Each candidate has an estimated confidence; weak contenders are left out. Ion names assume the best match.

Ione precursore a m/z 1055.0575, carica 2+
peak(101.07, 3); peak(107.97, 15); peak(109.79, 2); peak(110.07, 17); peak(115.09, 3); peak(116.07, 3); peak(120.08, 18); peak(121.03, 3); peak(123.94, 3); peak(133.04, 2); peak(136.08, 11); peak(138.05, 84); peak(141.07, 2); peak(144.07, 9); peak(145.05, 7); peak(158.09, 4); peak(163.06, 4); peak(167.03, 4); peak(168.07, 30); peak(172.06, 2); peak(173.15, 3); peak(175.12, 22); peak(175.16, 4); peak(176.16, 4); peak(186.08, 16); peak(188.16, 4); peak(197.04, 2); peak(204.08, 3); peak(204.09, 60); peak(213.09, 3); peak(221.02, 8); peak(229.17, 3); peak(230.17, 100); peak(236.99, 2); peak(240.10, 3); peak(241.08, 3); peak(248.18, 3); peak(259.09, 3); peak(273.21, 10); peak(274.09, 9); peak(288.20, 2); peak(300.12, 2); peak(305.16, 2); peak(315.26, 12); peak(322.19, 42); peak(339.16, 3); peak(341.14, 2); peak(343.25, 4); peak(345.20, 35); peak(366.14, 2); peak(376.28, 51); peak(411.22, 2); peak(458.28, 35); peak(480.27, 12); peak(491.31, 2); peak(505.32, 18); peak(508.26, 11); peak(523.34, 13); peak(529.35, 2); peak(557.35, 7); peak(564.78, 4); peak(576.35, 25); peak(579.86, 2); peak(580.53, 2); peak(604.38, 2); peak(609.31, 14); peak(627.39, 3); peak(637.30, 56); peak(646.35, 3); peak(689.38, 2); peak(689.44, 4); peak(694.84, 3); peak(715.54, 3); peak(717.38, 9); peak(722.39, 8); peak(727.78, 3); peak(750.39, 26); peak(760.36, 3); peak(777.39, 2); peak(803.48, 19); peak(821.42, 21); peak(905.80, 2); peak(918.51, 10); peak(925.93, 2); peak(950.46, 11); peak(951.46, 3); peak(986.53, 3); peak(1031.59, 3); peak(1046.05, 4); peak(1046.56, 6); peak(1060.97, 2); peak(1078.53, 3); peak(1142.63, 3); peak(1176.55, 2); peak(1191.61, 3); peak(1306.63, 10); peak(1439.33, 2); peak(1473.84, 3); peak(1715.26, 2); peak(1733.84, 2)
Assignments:
376.28	y1
505.32	y2
576.35	y3
689.44	y4
803.48	y5
918.51	y6
1031.59	y7
345.20	b1
508.26	b2
637.30	b3
750.39	b4
821.42	b5
950.46	b6
1078.53	b7
1191.61	b8
1306.63	b9
1733.84	b13
1142.63	y8-NH3
480.27	a2
609.31	a3
722.39	a4
1046.05	p-H2O++
101.07	imm(Q)
136.08	imm(Y)
230.17	tag ion
1046.56	p-H2O++ M+1
Best hit: [TMT6plex]-DYELAEQLDNIAEK[TMT6plex] (confident, 99%)
Theoretical neutral mass: 2108.1043 Da
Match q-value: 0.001
Protein: Collagen alpha-3(VI) chain (COL6A3, P12111)
Measured neutral mass: 2108.100 Da
Specificity: one end was not made by the enzyme
Stretches of unproven order: none

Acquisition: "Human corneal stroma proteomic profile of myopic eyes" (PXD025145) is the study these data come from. Source species: Homo sapiens. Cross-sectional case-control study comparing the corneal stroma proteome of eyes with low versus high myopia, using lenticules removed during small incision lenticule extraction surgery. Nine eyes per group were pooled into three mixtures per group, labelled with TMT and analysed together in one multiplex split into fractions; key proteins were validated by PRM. Recorded for this sample: run type: fraction series; material: corneal stroma tissue (surgical lenticule); clinical group: myopia; tmt channels: low myopia (3 pools) and high myopia (3 pools); fraction: fraction 2. The protein sample was treated with trypsin for digestion. Fragmentation was carried out by HCD, with Q Exactive as the instrument.